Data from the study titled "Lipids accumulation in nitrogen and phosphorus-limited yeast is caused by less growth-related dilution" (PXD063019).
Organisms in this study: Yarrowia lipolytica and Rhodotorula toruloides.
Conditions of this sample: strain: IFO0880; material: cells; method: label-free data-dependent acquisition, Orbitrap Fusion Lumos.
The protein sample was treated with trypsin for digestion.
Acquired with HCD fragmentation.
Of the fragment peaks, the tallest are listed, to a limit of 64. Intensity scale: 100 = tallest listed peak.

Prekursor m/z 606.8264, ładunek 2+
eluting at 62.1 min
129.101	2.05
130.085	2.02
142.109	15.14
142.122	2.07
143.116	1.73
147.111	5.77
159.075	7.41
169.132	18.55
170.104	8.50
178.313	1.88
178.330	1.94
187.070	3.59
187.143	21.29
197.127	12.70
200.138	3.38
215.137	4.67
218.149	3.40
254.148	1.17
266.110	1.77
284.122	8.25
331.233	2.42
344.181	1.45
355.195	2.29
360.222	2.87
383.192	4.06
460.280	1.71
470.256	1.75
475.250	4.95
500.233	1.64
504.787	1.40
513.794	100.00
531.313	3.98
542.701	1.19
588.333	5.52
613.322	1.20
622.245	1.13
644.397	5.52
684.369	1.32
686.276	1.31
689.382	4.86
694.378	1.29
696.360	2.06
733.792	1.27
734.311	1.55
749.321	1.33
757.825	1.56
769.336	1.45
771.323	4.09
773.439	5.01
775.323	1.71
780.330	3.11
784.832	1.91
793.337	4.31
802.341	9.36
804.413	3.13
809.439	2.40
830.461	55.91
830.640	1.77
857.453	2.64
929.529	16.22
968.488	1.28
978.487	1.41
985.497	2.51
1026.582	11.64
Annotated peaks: 147.111 [y1+], 218.149 [y2+], 331.233 [y3+], 460.280 [y4+], 531.313 [y5+], 644.397 [y6+], 773.439 [y7+], 830.461 [y8+], 929.529 [y9+], 1026.582 [y10+], 513.794 [y10++], 187.070 [b2+], 284.122 [b3+], 383.192 [b4+], 129.101 [y1-H2O+], 130.085 [y1-NH3+], 200.138 [y2-H2O+], 504.787 [y10-H2O++], 266.110 [b3-H2O+], 159.075 [a2+], 355.195 [a4+], 169.132 [int PV-CO], 197.127 [int PV], 254.148 [int PVG]
Possible identities:
1. DAPVGELAEIAK (almost certain)
Formula: C53H89N13O19 | Mass error: -1.3 ppm | Cleavages seen: 10 of 11 | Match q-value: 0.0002 | Residues whose order the peaks leave open: D1-A2